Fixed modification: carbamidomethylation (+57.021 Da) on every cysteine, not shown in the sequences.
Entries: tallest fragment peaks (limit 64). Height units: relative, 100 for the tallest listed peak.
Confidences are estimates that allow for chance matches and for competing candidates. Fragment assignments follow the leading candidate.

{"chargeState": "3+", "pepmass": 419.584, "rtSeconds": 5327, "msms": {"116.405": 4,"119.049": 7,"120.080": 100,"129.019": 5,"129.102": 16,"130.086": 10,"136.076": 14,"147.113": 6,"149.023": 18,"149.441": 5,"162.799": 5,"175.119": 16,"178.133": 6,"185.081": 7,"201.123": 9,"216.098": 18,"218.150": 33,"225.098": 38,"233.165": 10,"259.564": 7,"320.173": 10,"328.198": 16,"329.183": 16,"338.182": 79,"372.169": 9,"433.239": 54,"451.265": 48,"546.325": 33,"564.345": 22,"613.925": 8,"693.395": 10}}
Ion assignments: 120.08 is Imm-F, 129.10 is y1-H2O, 130.09 is y1-NH3, 147.11 is y1, 201.12 is y2-NH3, 216.10 is SQ internal, 218.15 is y2, 225.10 is b2, 320.17 is b3-H2O, 328.20 is y3-H2O, 329.18 is y3-NH3, 338.18 is b3, 433.24 is y4, 451.27 is b4, 546.33 is y5, 564.35 is b5, 693.40 is y6
Best hit: SHLLLFLSQAK [99%]
Calculated mass: 1255.7289 Da
Matched intensity: 81%
Bonds covered: 8 of 10
Protein: protein disulfide-isomerase (g.27572, A0A1B6FNJ8)
Position in protein: 252-262
Observed mass: 1255.730 Da
Residues the ladder does not order: S1-H2, S8-Q9

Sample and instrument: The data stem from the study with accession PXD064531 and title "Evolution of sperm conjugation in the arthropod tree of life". Sample conditions: organism: Cuerna striata; material: spermatostyles (pooled from several males); extract: SDS-PAGE gel slice, in-gel tryptic digest; fraction: gel slice 3. Digestion: trypsin. Recorded on Orbitrap Fusion Lumos.